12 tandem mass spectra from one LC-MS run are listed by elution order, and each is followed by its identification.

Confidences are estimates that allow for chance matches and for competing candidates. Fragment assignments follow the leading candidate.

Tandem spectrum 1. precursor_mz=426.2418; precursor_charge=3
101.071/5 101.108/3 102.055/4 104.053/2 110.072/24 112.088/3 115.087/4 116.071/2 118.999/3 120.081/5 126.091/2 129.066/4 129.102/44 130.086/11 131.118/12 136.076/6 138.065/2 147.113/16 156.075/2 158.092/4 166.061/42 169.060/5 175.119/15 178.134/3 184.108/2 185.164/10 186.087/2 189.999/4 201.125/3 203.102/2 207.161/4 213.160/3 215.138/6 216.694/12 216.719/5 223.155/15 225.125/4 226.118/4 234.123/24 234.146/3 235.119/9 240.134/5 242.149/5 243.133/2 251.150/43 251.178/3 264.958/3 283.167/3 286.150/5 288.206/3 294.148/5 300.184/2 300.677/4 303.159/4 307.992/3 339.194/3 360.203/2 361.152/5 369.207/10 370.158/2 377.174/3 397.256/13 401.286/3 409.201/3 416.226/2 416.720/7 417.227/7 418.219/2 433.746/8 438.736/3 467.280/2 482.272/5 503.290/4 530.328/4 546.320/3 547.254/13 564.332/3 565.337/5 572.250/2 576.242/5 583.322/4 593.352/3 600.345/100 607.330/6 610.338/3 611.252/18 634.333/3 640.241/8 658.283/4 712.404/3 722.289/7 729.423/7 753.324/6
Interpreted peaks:
175.119,y1
288.206,y2
401.286,y3
530.328,y4
729.423,y6
433.746,y7 2+
482.272,y8 2+
546.320,y9 2+
186.087,b2
712.404,y6-NH3
169.060,b2-NH3
158.092,a2
101.071,imm. Q
101.108,imm. K
102.055,imm. E
110.072,imm. H
112.088,imm. R-NH3
Peptide: GQKPHQAEILR, probability 90%
Monoisotopic mass: 1275.7048 Da
Cleavages seen: 8 of 10
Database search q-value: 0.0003
Taxon: Mus musculus

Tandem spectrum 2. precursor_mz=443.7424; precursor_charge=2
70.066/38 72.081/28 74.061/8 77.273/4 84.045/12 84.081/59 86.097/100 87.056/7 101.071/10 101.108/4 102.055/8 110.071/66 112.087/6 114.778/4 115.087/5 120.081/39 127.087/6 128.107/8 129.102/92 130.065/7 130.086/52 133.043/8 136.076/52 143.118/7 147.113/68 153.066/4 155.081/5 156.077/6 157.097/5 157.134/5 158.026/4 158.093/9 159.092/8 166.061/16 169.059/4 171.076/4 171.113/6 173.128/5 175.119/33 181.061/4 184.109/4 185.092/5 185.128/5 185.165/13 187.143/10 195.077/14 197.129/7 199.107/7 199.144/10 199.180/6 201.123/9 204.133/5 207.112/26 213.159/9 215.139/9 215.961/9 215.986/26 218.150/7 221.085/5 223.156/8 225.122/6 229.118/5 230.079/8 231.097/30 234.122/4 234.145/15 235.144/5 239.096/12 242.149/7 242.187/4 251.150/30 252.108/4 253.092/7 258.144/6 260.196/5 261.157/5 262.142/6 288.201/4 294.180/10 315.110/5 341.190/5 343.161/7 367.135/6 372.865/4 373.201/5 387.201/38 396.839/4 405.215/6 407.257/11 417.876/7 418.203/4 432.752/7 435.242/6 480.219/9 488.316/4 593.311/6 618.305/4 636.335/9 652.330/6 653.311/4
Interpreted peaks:
147.113,y1
294.180,y2
636.335,y5
387.201,y6 2+
251.150,b2
480.219,b4
129.102,y1-H2O
130.086,y1-NH3
223.156,a2
343.161,internal NDL
367.135,internal HND
84.081,imm. K-NH3
86.097,imm. L/I
87.056,imm. N
101.108,imm. K
110.071,imm. H
120.081,imm. F
Peptide: LHNDLFK, probability 95%
Monoisotopic mass: 885.4709 Da
Cleavages seen: 5 of 6
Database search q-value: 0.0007

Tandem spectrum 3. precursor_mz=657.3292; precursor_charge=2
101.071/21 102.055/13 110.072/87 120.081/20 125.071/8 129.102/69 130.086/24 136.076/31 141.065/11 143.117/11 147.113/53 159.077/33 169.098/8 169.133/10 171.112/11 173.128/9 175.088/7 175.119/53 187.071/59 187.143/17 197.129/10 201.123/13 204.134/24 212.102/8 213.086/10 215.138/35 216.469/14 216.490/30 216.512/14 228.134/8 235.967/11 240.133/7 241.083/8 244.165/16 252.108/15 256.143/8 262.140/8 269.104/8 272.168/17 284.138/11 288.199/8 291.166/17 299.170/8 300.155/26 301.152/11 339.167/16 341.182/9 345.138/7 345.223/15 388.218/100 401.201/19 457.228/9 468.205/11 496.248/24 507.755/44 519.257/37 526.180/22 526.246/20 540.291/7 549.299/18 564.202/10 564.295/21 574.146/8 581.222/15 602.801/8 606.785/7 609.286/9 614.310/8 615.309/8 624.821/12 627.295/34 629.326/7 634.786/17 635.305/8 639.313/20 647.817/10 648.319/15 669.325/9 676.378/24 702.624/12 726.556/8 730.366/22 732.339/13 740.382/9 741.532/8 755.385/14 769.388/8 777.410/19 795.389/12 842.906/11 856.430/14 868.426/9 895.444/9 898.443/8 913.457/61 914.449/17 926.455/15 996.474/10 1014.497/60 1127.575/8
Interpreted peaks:
147.113,y1
204.134,y2
291.166,y3
388.218,y4
519.257,y5
755.385,y7
856.430,y8
913.457,y9
457.228,y9 2+
1014.497,y10
507.755,y10 2+
1127.575,y11
564.295,y11 2+
187.071,b2
300.155,b3
401.201,b4
795.389,b8
129.102,y1-H2O
130.086,y1-NH3
895.444,y9-H2O
159.077,a2
648.319,parent-H2O 2+
173.128,internal TV-CO
187.143,internal IT-CO
197.129,internal IT-H2O
201.123,internal TV
215.138,internal IT
269.104,internal HM
102.055,imm. E
110.072,imm. H
Peptide: GEITGTVHMPSGK, probability 99%
Monoisotopic mass: 1312.6445 Da
Cleavages seen: 10 of 12
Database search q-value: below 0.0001
Taxon: Mus musculus

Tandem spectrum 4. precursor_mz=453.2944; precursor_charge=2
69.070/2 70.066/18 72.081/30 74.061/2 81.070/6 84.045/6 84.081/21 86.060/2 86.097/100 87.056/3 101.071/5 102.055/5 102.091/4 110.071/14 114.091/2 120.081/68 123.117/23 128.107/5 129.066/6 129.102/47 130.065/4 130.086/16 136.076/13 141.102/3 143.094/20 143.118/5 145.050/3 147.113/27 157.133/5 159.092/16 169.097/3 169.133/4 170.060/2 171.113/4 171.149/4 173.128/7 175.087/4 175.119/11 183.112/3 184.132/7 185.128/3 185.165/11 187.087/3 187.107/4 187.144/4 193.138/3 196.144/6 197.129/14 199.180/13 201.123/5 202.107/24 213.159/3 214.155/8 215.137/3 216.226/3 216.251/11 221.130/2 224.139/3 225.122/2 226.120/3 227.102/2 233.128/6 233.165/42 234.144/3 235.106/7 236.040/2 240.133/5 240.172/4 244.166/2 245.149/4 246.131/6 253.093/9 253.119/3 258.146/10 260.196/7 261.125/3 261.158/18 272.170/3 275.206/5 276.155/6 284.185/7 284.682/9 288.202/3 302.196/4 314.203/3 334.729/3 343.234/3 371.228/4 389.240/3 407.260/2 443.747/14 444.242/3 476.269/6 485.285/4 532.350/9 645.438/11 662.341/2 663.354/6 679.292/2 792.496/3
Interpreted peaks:
147.113,y1
275.206,y2
532.350,y4
645.438,y5
792.496,y6
261.158,b2
129.102,y1-H2O
130.086,y1-NH3
485.285,b4-H2O
233.165,a2
371.228,internal LEK
84.045,imm. E-H2O
84.081,imm. K-NH3
86.097,imm. L/I
102.055,imm. E
120.081,imm. F
Peptide: IFLEKKK, probability 95%
Monoisotopic mass: 904.5746 Da
Cleavages seen: 5 of 6
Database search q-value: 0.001
Taxon: Mus musculus

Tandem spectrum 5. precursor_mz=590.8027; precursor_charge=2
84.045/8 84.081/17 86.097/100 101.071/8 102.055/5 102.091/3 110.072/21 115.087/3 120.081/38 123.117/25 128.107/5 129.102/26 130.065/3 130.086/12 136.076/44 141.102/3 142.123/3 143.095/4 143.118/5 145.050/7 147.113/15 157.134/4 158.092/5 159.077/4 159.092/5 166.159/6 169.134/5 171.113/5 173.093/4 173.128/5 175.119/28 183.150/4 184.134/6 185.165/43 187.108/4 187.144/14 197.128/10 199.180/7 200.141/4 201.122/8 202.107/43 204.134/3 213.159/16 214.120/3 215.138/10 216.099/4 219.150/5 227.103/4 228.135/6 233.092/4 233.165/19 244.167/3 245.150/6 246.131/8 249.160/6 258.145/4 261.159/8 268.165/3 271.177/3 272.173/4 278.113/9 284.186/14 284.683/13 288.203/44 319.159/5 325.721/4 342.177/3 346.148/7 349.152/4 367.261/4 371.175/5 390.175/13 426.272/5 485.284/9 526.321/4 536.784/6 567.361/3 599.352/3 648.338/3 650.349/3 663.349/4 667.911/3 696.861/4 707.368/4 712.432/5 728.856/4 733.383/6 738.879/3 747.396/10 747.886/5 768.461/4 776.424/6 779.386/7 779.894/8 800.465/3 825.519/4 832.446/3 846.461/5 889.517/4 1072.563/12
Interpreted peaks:
147.113,y1
733.383,y6
832.446,y7
278.113,b2
349.152,b3
129.102,y1-H2O
130.086,y1-NH3
258.145,internal VTG
84.045,imm. E-H2O
84.081,imm. K-NH3
86.097,imm. L/I
102.055,imm. E
136.076,imm. Y
159.092,imm. W
Peptide: YNAVTGEWLK, probability 85%
Monoisotopic mass: 1179.5924 Da
Cleavages seen: 4 of 9
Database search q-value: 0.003
Taxon: Mus musculus

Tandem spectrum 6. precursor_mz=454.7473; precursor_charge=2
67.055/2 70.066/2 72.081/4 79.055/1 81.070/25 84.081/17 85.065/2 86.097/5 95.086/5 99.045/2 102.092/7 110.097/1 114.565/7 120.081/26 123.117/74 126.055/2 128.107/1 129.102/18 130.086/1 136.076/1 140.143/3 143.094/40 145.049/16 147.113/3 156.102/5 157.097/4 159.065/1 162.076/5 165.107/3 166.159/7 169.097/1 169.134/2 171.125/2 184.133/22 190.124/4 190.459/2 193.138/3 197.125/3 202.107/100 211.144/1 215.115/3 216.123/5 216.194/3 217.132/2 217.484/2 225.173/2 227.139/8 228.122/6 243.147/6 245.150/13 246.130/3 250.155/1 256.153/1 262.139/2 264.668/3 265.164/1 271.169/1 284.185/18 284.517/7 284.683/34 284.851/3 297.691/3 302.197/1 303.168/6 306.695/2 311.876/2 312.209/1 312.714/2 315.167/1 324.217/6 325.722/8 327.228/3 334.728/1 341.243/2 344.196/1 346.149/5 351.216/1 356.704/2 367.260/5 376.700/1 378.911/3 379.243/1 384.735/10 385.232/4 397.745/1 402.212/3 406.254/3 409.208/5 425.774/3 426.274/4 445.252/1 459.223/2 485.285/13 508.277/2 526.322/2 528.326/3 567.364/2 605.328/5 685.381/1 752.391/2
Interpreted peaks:
147.113,y1
262.139,y2
409.208,y3
508.277,y4
605.328,y5
303.168,y5 2+
752.391,y6
376.700,y6 2+
157.097,b2
130.086,y1-NH3
246.130,y4-NH3 2+
129.102,a2
70.066,imm. P
72.081,imm. V
84.081,imm. K-NH3
120.081,imm. F
Peptide: GVFPVFDK, probability 90%
Monoisotopic mass: 907.4804 Da
Cleavages seen: 6 of 7
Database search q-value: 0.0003
Taxon: Mus musculus

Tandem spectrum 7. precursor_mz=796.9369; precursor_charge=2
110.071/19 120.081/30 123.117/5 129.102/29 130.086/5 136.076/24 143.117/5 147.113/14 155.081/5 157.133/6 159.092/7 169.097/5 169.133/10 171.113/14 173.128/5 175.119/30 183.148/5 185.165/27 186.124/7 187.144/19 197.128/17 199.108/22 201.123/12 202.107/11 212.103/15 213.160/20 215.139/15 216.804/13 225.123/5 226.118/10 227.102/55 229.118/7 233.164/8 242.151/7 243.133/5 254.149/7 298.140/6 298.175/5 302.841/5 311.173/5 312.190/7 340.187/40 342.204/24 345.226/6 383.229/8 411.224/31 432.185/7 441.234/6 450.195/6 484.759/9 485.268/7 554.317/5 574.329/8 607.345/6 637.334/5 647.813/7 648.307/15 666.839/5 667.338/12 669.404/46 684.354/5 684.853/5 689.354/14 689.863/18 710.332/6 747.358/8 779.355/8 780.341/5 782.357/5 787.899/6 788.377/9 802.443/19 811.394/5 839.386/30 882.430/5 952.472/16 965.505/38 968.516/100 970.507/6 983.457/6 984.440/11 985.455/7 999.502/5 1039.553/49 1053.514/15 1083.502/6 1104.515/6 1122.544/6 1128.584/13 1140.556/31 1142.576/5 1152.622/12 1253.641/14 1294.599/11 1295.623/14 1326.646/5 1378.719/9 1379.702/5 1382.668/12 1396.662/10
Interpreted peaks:
175.119,y1
345.226,y3
669.404,y6
968.516,y9
484.759,y9 2+
1039.553,y10
1152.622,y11
1378.719,y13
689.863,y13 2+
215.139,b2
312.190,b3
441.234,b4
554.317,b5
197.128,b2-H2O
607.345,b6-H2O
187.144,a2
340.187,internal LPE
411.224,internal PEIA
Peptide: TLPEIAPSDPVQIGR, probability 99%
Monoisotopic mass: 1591.8570 Da
Cleavages seen: 8 of 14
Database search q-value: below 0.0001
Taxon: Mus musculus

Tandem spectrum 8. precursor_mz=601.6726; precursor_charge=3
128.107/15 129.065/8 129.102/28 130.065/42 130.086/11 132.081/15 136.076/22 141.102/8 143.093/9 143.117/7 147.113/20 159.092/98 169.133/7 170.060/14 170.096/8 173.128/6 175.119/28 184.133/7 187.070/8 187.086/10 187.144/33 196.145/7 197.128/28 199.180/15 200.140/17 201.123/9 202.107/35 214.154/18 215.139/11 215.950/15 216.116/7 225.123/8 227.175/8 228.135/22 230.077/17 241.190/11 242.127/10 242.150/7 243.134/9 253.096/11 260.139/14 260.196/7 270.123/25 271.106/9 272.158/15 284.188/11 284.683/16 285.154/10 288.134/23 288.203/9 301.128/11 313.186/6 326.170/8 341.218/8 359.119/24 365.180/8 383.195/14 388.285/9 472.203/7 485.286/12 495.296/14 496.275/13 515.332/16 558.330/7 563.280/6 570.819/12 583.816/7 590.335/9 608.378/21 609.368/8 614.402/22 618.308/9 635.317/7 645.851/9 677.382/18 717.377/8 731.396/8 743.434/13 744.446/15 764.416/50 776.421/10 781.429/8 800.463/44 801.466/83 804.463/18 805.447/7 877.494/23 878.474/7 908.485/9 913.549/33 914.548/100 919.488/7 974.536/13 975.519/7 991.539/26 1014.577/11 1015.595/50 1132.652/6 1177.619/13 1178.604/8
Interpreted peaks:
147.113,y1
260.196,y2
388.285,y3
677.382,y6
764.416,y7
877.494,y8
991.539,y9
496.275,y9 2+
1177.619,y10
645.851,y11 2+
781.429,y14 2+
242.150,b2
129.102,y1-H2O
130.086,y1-NH3
225.123,b2-NH3
326.170,b3-NH3
383.195,b4-NH3
495.296,b5-H2O
608.378,b6-H2O
609.368,b6-NH3
908.485,b8-H2O
214.154,a2
272.158,internal ITG
159.092,imm. W
Peptide: QITGLLWNLSSSDKLK, probability 99%
Monoisotopic mass: 1801.9938 Da
Cleavages seen: 10 of 15
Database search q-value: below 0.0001
Taxon: Mus musculus

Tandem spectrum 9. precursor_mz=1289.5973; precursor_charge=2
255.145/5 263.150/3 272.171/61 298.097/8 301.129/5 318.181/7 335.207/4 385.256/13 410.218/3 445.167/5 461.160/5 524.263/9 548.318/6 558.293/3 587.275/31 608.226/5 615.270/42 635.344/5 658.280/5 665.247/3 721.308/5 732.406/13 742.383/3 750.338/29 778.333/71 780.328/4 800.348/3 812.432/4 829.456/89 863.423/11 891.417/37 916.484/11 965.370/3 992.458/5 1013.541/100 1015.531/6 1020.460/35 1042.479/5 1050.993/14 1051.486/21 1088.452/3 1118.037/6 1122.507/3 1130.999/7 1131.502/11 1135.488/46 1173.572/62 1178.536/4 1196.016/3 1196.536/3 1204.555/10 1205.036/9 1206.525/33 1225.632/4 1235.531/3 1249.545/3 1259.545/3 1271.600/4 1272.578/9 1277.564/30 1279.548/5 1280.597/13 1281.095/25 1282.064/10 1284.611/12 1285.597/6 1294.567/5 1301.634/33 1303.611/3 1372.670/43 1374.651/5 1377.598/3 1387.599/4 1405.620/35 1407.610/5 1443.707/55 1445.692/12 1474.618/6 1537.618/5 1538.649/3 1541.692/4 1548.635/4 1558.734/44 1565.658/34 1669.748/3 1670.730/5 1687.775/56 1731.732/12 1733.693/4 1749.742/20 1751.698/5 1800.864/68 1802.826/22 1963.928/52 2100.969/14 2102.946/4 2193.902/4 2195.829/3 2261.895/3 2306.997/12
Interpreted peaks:
272.171,y2
385.256,y3
548.318,y4
635.344,y5
732.406,y6
829.456,y7
916.484,y8
1013.541,y9
1173.572,y10
1301.634,y11
1372.670,y12
1443.707,y13
1558.734,y14
1687.775,y15
1800.864,y16
1963.928,y17
2100.969,y18
1050.993,y18 2+
1130.999,y19 2+
1204.555,y20 2+
318.181,b3
615.270,b5
778.333,b6
891.417,b7
1020.460,b8
1135.488,b9
1206.525,b10
1277.564,b11
1405.620,b12
1565.658,b13
1749.742,b15
2306.997,b20
255.145,y2-NH3
812.432,y7-NH3
1284.611,y11-NH3
1541.692,y14-NH3
1669.748,y15-H2O
1670.730,y15-NH3
1042.479,y18-NH3 2+
1122.507,y19-NH3 2+
1196.016,y20-NH3 2+
1259.545,b11-H2O
1387.599,b12-H2O
1548.635,b13-NH3
1731.732,b15-H2O
587.275,a5
750.338,a6
863.423,a7
1178.536,a10
1280.597,parent-H2O 2+
1281.095,parent-NH3 2+
298.097,internal C(cam)H
301.129,internal HY
445.167,internal FC(cam)H
461.160,internal C(cam)HY
558.293,internal PPSYI
608.226,internal FC(cam)HY
1051.486,y18 2+ iso1
1131.502,y19 2+ iso1
Peptide: GIFC(cam)HYLEDAAQC(cam)PSPPSYIPR, probability 99%
Monoisotopic mass: 2577.1781 Da
Cleavages seen: 19 of 21
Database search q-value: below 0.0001
Taxon: Mus musculus

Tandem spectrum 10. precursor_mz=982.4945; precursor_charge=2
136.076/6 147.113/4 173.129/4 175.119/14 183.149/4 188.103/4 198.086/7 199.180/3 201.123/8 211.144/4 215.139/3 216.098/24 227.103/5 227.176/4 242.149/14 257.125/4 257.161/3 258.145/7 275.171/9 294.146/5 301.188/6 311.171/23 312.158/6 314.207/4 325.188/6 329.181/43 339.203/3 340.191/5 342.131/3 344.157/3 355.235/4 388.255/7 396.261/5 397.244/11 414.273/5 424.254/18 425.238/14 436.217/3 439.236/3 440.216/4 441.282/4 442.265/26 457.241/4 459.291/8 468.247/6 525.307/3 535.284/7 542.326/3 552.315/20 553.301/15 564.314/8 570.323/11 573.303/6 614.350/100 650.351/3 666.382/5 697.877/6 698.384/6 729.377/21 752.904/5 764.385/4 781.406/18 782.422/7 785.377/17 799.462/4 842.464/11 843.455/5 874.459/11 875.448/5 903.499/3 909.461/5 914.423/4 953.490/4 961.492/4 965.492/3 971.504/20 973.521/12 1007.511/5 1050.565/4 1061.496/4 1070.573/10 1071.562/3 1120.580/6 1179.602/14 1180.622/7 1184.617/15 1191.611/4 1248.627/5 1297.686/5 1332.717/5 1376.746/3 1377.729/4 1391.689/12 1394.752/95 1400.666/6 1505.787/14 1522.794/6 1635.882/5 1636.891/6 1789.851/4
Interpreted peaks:
175.119,y1
564.314,y4
903.499,y7
1050.565,y8
1179.602,y9
1391.689,y11
874.459,y14 2+
573.303,b5
785.377,b7
914.423,b8
1061.496,b9
1400.666,b12
1789.851,b15
Peptide: SESIRPDEFPLEIFER, probability 90%
Monoisotopic mass: 1962.9687 Da
Cleavages seen: 7 of 15
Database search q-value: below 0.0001
Taxon: Mus musculus

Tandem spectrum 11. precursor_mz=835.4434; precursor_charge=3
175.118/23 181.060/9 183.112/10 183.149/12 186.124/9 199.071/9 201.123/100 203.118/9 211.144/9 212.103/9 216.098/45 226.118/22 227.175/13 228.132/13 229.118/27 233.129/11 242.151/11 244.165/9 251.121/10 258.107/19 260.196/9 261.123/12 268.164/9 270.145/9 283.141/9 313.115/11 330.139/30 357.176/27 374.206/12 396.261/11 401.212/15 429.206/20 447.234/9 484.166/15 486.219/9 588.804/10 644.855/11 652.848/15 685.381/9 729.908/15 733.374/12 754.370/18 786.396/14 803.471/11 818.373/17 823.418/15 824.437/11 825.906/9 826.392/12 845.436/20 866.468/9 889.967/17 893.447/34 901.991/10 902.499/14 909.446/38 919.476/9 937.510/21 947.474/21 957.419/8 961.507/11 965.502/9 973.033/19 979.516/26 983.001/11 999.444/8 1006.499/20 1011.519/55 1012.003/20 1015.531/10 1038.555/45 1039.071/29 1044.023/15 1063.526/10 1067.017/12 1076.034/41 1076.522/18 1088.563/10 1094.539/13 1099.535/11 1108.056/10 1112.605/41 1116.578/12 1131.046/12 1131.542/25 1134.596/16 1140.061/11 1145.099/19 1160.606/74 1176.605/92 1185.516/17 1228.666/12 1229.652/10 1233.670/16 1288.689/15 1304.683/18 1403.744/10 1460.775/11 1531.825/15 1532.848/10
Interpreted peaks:
685.381,y7
919.476,y9
1006.499,y10
1134.596,y11
1233.670,y12
1460.775,y14
1531.825,y15
866.468,y17 2+
901.991,y18 2+
937.510,y19 2+
973.033,y20 2+
1038.555,y21 2+
1145.099,y23 2+
216.098,b2
330.139,b3
429.206,b4
1116.578,y11-H2O
199.071,b2-NH3
313.115,b3-NH3
401.212,a4
902.499,y18 2+ iso1
Peptide: SQNVMAAASIANIVKSSFGPVGLDK, probability 90%
Monoisotopic mass: 2503.3105 Da
Cleavages seen: 14 of 24
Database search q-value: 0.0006
Taxon: Mus musculus

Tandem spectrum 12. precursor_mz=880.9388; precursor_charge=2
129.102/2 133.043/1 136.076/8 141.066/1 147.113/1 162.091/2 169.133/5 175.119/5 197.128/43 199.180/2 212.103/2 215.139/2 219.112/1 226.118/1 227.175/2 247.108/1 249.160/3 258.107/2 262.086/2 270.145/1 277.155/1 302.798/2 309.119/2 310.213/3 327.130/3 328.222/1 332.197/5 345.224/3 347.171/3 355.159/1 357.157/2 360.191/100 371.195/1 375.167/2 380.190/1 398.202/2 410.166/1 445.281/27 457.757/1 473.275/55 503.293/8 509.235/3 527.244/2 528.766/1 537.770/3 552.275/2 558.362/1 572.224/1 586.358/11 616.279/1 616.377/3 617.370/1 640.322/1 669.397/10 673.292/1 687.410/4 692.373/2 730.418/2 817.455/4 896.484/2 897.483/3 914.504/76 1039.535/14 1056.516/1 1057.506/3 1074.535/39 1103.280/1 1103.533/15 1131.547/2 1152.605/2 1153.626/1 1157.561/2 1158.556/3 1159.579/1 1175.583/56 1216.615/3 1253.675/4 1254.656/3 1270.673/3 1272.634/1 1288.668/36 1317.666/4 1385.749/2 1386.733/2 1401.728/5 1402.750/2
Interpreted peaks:
175.119,y1
1103.533,y8
552.275,y8 2+
1216.615,y9
1317.666,y10
258.107,b3
1039.535,y8-CH4SO
327.130,b4-H2O
527.244,b6-H2O
640.322,b7-H2O
136.076,imm. Y
Peptide: EGASVTLPYQVFFM(ox)R, probability 90%
Monoisotopic mass: 1759.8603 Da
Cleavages seen: 5 of 14
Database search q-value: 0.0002
Taxon: Mus musculus

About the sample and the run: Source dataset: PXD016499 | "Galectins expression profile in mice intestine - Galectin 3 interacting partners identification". The specimen is from Mus musculus. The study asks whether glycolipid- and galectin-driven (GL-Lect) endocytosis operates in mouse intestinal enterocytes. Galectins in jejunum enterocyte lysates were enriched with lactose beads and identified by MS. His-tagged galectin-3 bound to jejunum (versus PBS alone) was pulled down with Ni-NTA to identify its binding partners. Experimental condition: strain: C57BL/6; material: jejunum enterocytes. The digesting enzyme was trypsin. Spectra were acquired by HCD fragmentation.